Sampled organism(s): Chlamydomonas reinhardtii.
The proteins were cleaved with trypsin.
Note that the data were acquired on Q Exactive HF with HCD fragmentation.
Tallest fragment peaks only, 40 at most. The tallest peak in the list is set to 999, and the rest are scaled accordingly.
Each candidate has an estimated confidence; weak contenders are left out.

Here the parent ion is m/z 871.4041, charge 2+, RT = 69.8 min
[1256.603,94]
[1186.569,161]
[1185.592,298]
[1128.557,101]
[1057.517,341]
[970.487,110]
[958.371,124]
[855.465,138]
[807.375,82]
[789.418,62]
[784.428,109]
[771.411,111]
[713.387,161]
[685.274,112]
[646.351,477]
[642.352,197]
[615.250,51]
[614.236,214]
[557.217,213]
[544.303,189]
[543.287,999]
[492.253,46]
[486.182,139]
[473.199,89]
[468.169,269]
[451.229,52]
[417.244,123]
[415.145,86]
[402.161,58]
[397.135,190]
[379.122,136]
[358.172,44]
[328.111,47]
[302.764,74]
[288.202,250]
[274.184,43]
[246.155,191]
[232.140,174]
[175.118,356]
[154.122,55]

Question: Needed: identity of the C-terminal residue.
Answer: Arginine (R)

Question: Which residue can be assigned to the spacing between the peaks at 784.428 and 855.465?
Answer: Difference 71.037, in line with alanine (A) (residue mass 71.037).

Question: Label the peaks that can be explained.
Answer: 175.118 y(1), 246.155 y(2), 328.111 b(3), 358.172 y(3)-NH3, 397.135 b(4)-H2O, 415.145 b(4), 468.169 b(5)-H2O, 486.182 b(5), 543.287 y(5), 557.217 b(6), 614.236 b(7), 642.352 y(6), 685.274 b(8), 713.387 y(7), 784.428 y(8), 807.375 y(18)-NH3²⁺, 855.465 y(9), 958.371 b(11), 970.487 y(10), 1057.517 y(11), 1128.557 y(12), 1185.592 y(13), 1256.603 y(14)

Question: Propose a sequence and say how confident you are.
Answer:
1. [-17.0265]-QESSAAGASDAAAVPAEAR	firm, 99%

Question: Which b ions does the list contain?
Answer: b3, b4, b5, b6, b7, b8 and b11.

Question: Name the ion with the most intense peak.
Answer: The ion y(5) accounts for m/z 543.287: the last 5 residues (PAEAR), charge 1+.